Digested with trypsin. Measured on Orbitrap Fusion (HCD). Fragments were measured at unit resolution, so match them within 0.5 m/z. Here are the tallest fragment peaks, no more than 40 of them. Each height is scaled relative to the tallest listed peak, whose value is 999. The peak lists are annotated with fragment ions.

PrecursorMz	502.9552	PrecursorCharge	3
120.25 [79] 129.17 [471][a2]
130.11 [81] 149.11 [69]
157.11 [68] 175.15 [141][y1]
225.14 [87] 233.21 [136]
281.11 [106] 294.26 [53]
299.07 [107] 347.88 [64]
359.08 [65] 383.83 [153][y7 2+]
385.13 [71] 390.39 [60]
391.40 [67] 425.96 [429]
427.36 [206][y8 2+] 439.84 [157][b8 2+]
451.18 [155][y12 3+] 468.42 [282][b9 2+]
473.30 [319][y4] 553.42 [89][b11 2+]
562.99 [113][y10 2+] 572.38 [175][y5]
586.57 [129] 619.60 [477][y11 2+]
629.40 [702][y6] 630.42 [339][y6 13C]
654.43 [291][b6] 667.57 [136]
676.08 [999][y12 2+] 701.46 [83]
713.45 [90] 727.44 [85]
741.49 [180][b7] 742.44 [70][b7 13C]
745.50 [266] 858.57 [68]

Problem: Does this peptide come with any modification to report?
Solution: No, none to report.

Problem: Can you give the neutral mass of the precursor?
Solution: Using (m/z − 1.00728) × 3, the mass is 1505.844 Da.

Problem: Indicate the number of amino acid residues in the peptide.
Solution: It contains 14 residues.

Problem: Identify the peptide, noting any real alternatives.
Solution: GVILRDSHGVAQVR [99%]

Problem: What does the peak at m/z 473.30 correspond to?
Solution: m/z 473.30 is due to y4, that is, the last 4 residues (AQVR), charge 1+.

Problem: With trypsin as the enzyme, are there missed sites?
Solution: Count: 1. Location: after R5.

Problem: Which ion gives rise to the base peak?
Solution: m/z 676.08 represents y12 2+, namely the last 12 residues (ILRDSHGVAQVR), charge 2+.

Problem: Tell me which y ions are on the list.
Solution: y1, y4, y5, y6, y7, y8, y10, y11 and y12.